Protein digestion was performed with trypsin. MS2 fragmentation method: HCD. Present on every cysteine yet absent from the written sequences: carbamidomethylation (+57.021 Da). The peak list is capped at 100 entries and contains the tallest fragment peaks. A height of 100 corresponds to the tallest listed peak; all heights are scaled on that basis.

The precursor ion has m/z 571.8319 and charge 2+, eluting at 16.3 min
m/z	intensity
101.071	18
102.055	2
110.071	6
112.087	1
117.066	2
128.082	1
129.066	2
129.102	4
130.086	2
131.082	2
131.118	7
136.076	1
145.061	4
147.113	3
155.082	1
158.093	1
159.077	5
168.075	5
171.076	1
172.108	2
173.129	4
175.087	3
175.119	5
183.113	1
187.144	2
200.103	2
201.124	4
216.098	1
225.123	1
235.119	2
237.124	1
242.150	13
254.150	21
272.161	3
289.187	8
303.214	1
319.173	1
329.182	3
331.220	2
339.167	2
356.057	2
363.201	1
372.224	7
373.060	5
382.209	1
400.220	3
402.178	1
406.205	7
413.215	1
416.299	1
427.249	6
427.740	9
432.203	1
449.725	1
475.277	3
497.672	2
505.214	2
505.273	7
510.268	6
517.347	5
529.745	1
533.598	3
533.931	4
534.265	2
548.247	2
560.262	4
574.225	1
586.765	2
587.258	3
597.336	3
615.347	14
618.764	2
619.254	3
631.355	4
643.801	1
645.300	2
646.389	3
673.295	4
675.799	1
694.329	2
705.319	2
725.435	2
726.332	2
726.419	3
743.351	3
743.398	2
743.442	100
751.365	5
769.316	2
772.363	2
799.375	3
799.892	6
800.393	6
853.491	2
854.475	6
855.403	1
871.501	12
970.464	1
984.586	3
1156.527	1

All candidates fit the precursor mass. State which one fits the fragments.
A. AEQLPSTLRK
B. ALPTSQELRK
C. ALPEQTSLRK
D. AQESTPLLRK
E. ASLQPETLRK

Option E. Ion matches (b and y): 4 for A, 3 for B, 3 for C, 4 for D and 12 for E.

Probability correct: 0.99
Peak annotations: 147.113 = y1+ +K; 303.214 = y2+ +R; 416.299 = y3+ +L; 517.347 = y4+ +T; 646.389 = y5+ +E; 743.442 = y6+ +P; 372.224 = y6++; 871.501 = y7+ +Q; 984.586 = y8+ +L; 159.077 = b2+ +AS; 272.161 = b3+ +L; 400.220 = b4+ +Q; 129.102 = y1-H2O+; 130.086 = y1-NH3+; 725.435 = y6-H2O+; 726.419 = y6-NH3+; 853.491 = y7-H2O+; 854.475 = y7-NH3+; 427.249 = y7-H2O++; 427.740 = y7-NH3++; 254.150 = b3-H2O+; 382.209 = b4-H2O+; 131.082 = a2+; 173.129 = int SL-CO; 183.113 = int SL-H2O; 201.124 = int SL; 242.150 = int LQ; 329.182 = int SLQ; 597.336 = int PETLR; 101.071 = Q immonium; 102.055 = E immonium; 112.087 = R-NH3 immonium